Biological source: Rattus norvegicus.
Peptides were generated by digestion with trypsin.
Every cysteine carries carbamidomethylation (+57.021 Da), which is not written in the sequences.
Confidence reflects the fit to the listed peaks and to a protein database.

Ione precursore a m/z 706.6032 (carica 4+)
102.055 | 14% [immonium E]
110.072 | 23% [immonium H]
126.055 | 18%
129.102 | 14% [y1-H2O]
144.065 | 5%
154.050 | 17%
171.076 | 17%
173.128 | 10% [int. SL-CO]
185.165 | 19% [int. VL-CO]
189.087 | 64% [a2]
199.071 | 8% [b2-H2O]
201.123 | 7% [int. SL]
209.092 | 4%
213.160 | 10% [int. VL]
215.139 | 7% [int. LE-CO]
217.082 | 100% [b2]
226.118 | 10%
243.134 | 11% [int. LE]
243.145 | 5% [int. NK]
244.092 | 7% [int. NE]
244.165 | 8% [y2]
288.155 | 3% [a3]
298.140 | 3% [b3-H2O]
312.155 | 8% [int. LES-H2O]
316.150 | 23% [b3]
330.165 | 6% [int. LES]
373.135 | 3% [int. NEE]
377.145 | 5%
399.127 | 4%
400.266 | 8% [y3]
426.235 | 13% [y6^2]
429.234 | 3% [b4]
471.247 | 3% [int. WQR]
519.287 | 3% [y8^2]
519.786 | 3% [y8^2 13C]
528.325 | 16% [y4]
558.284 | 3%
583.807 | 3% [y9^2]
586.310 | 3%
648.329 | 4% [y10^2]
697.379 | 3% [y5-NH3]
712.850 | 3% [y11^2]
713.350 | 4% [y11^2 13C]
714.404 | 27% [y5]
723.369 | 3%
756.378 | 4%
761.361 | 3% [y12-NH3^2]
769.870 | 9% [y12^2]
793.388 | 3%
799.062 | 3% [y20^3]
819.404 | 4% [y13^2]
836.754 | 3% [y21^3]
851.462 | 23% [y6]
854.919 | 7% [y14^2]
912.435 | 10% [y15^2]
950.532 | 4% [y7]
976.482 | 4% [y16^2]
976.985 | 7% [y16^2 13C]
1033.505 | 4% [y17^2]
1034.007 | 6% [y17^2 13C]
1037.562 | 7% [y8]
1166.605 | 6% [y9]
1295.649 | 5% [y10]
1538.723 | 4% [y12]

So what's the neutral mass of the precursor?
It comes to 2822.384 Da, via (m/z − 1.00728) × 4.

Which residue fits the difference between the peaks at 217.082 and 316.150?
The gap amounts to 99.068; the matching residue is valine (V) at residue mass 99.068.

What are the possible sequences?
SEVLESLNKDAVNEEESVHWQRPK
Reliability: firm
Other contenders: none

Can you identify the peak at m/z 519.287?
Peak at m/z 519.287, assigned y8^2: the last 8 residues (SVHWQRPK), charge 2+.

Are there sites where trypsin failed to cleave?
1, namely after K9.

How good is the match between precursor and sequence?
From the calculated m/z, 706.6032, an error of +0.1 ppm follows.

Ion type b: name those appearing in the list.
b2, b3 and b4.